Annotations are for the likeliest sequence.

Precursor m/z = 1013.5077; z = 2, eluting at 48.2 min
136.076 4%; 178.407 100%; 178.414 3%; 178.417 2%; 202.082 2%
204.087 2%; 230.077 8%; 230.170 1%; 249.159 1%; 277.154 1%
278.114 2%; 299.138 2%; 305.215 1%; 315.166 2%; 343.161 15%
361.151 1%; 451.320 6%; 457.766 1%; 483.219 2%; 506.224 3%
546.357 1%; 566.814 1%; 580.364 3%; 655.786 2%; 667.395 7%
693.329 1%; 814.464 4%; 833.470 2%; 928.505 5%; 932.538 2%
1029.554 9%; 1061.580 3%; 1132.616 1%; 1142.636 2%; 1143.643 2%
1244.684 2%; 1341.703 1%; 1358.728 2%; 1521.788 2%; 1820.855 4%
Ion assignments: 136.076 [immonium Y], 202.082 [a2], 230.077 [b2], 305.215 [whole tag], 315.166 [a3], 343.161 [b3], 451.320 [y1], 506.224 [b4], 580.364 [y2], 667.395 [y3], 814.464 [y4], 928.505 [y5], 1029.554 [y6], 1142.636 [y7], 1143.643 [y7 isotope]
Suggested sequence: NDLYYNTITNFSEK[TMTpro], probability 99%
Modified residues: a TMTpro tag on K14
Formula: C85[13C]7H137N19[15N]2O30
Explained intensity: 34%
Cleavages seen: 10 of 13
Measured neutral mass: 2025.001 Da

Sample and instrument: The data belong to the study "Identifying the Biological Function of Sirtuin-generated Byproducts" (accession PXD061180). The sample originates from Homo sapiens. Sample details: strain: HCT116; material: cell lysate; extract: soluble fraction after 48-58 °C heat gradient; multiplexed treatments: water control, O-acetyl-ADP-ribose, ADP-ribose, nicotinamide, NAD, AMP (1 mM each). The protease used was trypsin. Precursors were fragmented using HCD; instrument: Orbitrap Fusion Lumos.